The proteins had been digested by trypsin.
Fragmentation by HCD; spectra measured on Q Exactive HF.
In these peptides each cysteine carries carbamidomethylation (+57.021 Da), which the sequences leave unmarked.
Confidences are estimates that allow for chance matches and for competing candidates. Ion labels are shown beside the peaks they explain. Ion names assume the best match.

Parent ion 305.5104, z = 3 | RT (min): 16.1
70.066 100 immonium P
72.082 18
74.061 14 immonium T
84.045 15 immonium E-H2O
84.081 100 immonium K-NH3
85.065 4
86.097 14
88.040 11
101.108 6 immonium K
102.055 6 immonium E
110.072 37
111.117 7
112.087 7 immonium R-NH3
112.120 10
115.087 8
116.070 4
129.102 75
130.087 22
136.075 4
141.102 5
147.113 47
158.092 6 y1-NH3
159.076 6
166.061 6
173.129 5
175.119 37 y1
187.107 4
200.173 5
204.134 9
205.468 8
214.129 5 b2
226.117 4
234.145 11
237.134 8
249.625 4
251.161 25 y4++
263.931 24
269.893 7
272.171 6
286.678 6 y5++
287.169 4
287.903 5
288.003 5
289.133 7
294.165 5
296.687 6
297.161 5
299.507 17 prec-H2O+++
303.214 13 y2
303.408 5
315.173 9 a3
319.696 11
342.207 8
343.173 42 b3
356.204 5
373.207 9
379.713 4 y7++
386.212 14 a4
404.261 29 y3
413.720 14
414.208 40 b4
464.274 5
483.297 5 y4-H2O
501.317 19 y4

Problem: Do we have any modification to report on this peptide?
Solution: No, none to report.

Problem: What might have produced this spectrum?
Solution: RGEAPTKR [0.99]